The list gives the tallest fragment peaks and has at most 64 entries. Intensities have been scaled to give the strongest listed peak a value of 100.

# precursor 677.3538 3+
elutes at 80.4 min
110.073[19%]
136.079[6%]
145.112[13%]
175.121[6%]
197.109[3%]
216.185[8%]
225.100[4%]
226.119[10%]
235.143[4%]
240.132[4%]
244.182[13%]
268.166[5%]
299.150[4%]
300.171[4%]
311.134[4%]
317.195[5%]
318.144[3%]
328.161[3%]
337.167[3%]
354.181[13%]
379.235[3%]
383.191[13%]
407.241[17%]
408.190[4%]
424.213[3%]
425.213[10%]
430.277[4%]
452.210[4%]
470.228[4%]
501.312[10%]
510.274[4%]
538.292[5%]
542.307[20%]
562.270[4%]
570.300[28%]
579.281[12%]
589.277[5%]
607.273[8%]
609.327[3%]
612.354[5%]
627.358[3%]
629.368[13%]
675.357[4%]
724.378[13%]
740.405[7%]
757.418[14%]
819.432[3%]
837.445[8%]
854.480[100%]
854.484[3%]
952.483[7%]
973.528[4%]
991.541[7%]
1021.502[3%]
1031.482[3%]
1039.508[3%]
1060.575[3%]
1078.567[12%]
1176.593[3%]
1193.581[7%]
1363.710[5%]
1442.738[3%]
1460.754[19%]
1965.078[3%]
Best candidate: (itraq4)-VYYPGLDSHPQQALAAR (0.99)
Molecular formula: C89[13C]3H140N25[15N]O26 | Theoretical neutral mass: 2029.0503 Da | Mass error: -5.3 ppm | Explained intensity: 58% | Bonds covered: 15 of 16 | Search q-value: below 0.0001 | Protein match: O-succinylhomoserine sulfhydrylase (metZ, A0A2W1K030) | Position in protein: 293-309 | Taxon: Acidithiobacillus ferrooxidans | Neutral mass: 2029.040 Da | Order taken from the database: none
Identified fragments:
110.073[19%] (immonium H)
136.079[6%] (immonium Y)
145.112[13%] (unknown)
175.121[6%] (y(1))
197.109[3%] (unknown)
216.185[8%] (a(1))
225.100[4%] (unknown)
226.119[10%] (PQ internal)
235.143[4%] (unknown)
240.132[4%] (unknown)
244.182[13%] (b(1))
268.166[5%] (PGL internal)
299.150[4%] (unknown)
300.171[4%] (y(3)-17)
311.134[4%] (unknown)
317.195[5%] (y(3))
318.144[3%] (YPG internal)
328.161[3%] (QQA internal)
337.167[3%] (unknown)
354.181[13%] (unknown)
379.235[3%] (unknown)
383.191[13%] (PGLD internal)
407.241[17%] (b(2))
408.190[4%] (unknown)
424.213[3%] (unknown)
425.213[10%] (PQQA internal)
430.277[4%] (y(4))
452.210[4%] (unknown)
470.228[4%] (unknown)
501.312[10%] (y(5))
510.274[4%] (unknown)
538.292[5%] (unknown)
542.307[20%] (a(3))
562.270[4%] (unknown)
570.300[28%] (b(3))
579.281[12%] (unknown)
589.277[5%] (unknown)
607.273[8%] (unknown)
609.327[3%] (unknown)
612.354[5%] (y(6)-17)
627.358[3%] (unknown)
629.368[13%] (y(6))
675.357[4%] (unknown)
724.378[13%] (b(5))
740.405[7%] (y(7)-17)
757.418[14%] (y(7))
819.432[3%] (unknown)
837.445[8%] (y(8)-17)
854.480[100%] (unknown)
854.484[3%] (y(8))
952.483[7%] (b(7))
973.528[4%] (unknown)
991.541[7%] (y(9))
1021.502[3%] (b(8)-18)
1031.482[3%] (unknown)
1039.508[3%] (b(8))
1060.575[3%] (y(10)-18)
1078.567[12%] (y(10))
1176.593[3%] (b(9))
1193.581[7%] (y(11))
1363.710[5%] (y(13))
1442.738[3%] (y(14)-18)
1460.754[19%] (y(14))
1965.078[3%] (unknown)

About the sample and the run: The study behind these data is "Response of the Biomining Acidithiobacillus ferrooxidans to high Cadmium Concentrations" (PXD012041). Derived from Acidithiobacillus ferrooxidans ATCC 53993. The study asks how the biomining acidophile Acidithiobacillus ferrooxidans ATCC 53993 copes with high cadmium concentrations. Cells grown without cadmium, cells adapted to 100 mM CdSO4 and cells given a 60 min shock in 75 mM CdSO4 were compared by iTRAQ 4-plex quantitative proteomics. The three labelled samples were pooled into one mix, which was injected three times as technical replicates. Experimental condition: strain: ATCC 53993; material: cells; itraq mix: control (114), adapted to 100 mM CdSO4 (115), 60 min shock in 75 mM CdSO4 (116). Digestion: trypsin. Analysis was carried out on TripleTOF 5600.